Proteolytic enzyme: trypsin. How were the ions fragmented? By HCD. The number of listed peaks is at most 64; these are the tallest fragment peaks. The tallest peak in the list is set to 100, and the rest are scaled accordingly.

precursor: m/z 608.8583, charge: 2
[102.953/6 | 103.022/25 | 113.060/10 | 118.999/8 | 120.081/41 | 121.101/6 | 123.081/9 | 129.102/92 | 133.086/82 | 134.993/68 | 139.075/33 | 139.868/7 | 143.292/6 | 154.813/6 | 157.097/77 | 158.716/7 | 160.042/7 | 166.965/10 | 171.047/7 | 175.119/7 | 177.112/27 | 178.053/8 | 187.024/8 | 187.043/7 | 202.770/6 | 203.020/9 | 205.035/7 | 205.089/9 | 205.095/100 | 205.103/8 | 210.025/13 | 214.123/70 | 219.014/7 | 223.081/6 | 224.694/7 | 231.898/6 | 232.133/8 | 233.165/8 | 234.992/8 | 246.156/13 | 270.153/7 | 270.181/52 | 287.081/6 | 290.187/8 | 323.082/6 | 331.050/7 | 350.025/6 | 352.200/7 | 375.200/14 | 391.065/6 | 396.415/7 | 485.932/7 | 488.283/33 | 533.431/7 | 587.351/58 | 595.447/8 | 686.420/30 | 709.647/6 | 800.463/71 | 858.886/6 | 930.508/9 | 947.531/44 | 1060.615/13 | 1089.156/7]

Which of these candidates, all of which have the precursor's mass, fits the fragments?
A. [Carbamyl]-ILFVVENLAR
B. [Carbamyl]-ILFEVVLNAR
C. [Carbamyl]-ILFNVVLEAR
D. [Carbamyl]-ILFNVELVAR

Result: C, [Carbamyl]-ILFNVVLEAR. Compare the matched b and y ions: 7 for A, 7 for B, 11 for C and 9 for D.

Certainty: 99%
Labelled peaks:
immonium F	120.08
a1	129.10
b1	157.10
y1	175.12
y2	246.16
b2	270.18
y3	375.20
y4	488.28
y5	587.35
y6	686.42
y7	800.46
y8-NH3	930.51
y8	947.53
y9	1060.62